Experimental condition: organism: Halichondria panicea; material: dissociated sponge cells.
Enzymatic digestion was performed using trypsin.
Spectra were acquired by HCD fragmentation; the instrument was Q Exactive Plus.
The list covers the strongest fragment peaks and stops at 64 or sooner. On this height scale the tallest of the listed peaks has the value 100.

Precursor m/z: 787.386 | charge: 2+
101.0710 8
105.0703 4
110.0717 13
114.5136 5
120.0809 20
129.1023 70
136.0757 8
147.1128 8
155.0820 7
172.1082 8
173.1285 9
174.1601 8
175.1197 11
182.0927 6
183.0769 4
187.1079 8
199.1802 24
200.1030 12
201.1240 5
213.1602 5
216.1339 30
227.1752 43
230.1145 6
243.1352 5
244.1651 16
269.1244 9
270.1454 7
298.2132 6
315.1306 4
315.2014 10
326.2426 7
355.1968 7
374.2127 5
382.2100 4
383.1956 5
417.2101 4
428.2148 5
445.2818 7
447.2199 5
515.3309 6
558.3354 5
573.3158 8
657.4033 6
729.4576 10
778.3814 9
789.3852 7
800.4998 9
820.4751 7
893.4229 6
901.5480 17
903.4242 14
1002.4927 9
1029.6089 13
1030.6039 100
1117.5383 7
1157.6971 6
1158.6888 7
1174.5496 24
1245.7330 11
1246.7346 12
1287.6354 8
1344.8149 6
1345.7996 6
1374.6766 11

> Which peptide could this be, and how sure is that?
#1 QATVGDVNTDRPGML [almost certain, 99%]

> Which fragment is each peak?
a1: 101.0710
a2: 172.1082
b2-H2O: 182.0927
b2-NH3: 183.0769
b2: 200.1030
b4-H2O: 382.2100
b4-NH3: 383.1956
y4: 417.2101
y5: 573.3158
parent-H2O++: 778.3814
y7: 789.3852
y8: 903.4242
y9: 1002.4927
y10: 1117.5383
y11: 1174.5496
y13: 1374.6766

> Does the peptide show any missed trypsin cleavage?
It has none.

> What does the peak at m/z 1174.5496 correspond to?
Peak at m/z 1174.5496, assigned y11: the last 11 residues (GDVNTDRPGML), charge 1+.